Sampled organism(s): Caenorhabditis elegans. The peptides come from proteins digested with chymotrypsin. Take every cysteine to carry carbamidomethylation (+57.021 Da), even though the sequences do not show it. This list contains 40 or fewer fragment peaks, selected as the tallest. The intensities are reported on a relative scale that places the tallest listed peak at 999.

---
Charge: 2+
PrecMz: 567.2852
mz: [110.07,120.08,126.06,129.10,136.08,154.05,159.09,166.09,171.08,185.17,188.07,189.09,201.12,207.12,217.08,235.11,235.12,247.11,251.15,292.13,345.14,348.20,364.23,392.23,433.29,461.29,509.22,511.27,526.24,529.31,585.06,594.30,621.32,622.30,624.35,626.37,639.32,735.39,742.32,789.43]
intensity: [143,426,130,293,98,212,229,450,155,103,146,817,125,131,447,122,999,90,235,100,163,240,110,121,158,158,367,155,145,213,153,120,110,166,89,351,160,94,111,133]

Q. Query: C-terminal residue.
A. Phenylalanine [F].

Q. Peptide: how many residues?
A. It has 9 residues.

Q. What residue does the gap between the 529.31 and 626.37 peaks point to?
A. The two peaks differ by 97.06; this matches proline (P), residue mass 97.05.

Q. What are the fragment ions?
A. 189.09: a2, 166.09: y1, 217.08: b2, 120.08: immonium F, 626.37: y5, 348.20: int. PHL, 529.31: y4, 345.14: b3, 461.29: int. PHLI, 511.27: int. YPHL, 526.24: int. QYPH, 110.07: immonium H, 789.43: y6, 742.32: b6, 364.23: int. HLI, 136.08: immonium Y

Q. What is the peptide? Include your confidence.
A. SEQYPHLIF
Confidence: 99%

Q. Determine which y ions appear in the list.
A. y1, y4, y5 and y6.

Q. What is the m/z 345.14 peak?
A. What appears at m/z 345.14 is b3, namely the first 3 residues (SEQ), charge 1+.

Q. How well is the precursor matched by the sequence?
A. Taking 567.2849 as the calculated m/z, the error equals +0.5 ppm.